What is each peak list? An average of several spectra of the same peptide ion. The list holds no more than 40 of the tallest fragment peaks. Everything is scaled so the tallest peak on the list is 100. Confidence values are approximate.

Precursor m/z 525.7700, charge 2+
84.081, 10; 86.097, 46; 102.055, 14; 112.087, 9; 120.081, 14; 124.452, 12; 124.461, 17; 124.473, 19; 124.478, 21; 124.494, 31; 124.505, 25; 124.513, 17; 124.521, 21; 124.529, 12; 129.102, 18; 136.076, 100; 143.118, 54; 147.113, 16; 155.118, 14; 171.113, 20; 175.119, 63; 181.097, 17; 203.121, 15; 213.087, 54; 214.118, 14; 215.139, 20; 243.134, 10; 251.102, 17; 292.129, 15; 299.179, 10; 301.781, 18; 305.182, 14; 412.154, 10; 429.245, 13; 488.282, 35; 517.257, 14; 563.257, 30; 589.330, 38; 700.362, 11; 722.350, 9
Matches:
  RYQDALER, probability 90%
Elemental formula: C44H71N15O15 | Intensity explained: 34% | Cleavages seen: 2 of 7 | Species: Escherichia coli
Fragment matches:
m/z 136.076: Imm-Y
m/z 175.119: y1
m/z 86.097: Imm-L/I
m/z 488.282: y4
m/z 563.257: b4
m/z 517.257: precursor-17^2
m/z 102.055: Imm-E
m/z 112.087: Imm-R-17

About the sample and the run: Taxonomy: Escherichia coli. Fragmented using HCD.